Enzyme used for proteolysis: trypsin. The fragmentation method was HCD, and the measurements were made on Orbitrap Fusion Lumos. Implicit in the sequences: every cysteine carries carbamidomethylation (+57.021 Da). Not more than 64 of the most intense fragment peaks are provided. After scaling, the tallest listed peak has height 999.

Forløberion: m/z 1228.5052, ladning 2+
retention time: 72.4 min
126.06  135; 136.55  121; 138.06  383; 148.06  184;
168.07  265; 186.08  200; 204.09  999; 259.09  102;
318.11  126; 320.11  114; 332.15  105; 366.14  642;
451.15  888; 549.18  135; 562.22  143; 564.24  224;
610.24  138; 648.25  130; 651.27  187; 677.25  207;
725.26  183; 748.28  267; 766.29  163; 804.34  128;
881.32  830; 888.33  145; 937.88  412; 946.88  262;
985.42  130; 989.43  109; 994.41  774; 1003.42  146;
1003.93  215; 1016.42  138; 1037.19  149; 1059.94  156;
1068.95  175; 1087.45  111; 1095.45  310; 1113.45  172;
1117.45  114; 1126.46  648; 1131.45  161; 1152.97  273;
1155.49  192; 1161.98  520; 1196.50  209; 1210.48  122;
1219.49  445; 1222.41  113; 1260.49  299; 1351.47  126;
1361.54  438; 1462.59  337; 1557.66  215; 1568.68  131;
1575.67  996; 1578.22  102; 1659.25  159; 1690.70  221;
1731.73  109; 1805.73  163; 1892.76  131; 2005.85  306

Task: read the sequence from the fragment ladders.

The precursor is at m/z 1228.5052, its charge is 2+, and its neutral mass is 2454.996 Da.

y ions in order from the C-terminus, measured from water plus a proton (19.018):
y(n) 320.11: +301.09 = perhaps D + W (order unknown)
y(n) 451.15: +131.04 = M
y(n) 564.24: +113.09 = L/I
y(n) 651.27: +87.03 = S
y(n) 766.29: +115.02 = D
y(n) 881.32: +115.03 = D
y(n) 994.41: +113.09 = L/I
y(n) 1095.45: +101.04 = T
y(n) 1196.50: +101.05 = T
y(n) 1568.68: +372.18 = a gap of unknown composition
y(n) 1731.73: +163.05 = Y
How far from the last y ion to MH+? 724.27 = a gap of unknown composition

b ladder as read from the N-terminus, with a proton (1.007) as the base:
b(n) 332.15: +331.14 = a gap of unknown composition
b(n) 610.24: +278.09 = perhaps D + Y, or F + M, or M + M(+15.99) (order unknown)
b(n) 725.26: +115.02 = D
b(n) 888.33: +163.07 = Y
b(n) 1016.42: +128.09 = K
b(n) 1131.45: +115.03 = D
b(n) 1260.49: +129.04 = E
b(n) 1361.54: +101.05 = T
b(n) 1462.59: +101.05 = T
b(n) 1575.67: +113.08 = L/I
b(n) 1690.70: +115.03 = D
b(n) 1805.73: +115.03 = D
b(n) 1892.76: +87.03 = S
b(n) 2005.85: +113.09 = L/I

Putting the steps together: <331.14><278.09>DYKDETTLDDSLM<301.09>. This is not a full sequence. Any L could be I.

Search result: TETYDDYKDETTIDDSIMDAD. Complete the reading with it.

331.14 Da is TET, whose residues add up to 331.138.
278.09 Da is YD, whose residues add up to 278.090.
301.09 Da is DAD, whose residues add up to 301.091.
The peptide's calculated mass is 2454.974 Da.

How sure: 0.99
Annotation:
internal MDA: 318.11
y3+: 320.11
b3+: 332.15
y4+: 451.15
y5+: 564.24
b5+: 610.24
y6+: 651.27
b6+: 725.26
y7-H2O+: 748.28
y7+: 766.29
y8+: 881.32
b7+: 888.33
b16-H2O++: 937.88
b16++: 946.88
y9+: 994.41
b17++: 1003.42
b17++ iso1: 1003.93
b8+: 1016.42
b18-H2O++: 1059.94
b18++: 1068.95
y10+: 1095.45
y19++: 1113.45
b19-H2O++: 1117.45
b19++: 1126.46
b9+: 1131.45
b20-H2O++: 1152.97
b20++: 1161.98
y11+: 1196.50
parent-H2O++: 1219.49
b10+: 1260.49
b11+: 1361.54
b12+: 1462.59
b13-H2O+: 1557.66
y14+: 1568.68
b13+: 1575.67
b14+: 1690.70
y15+: 1731.73
b15+: 1805.73
b16+: 1892.76
b17+: 2005.85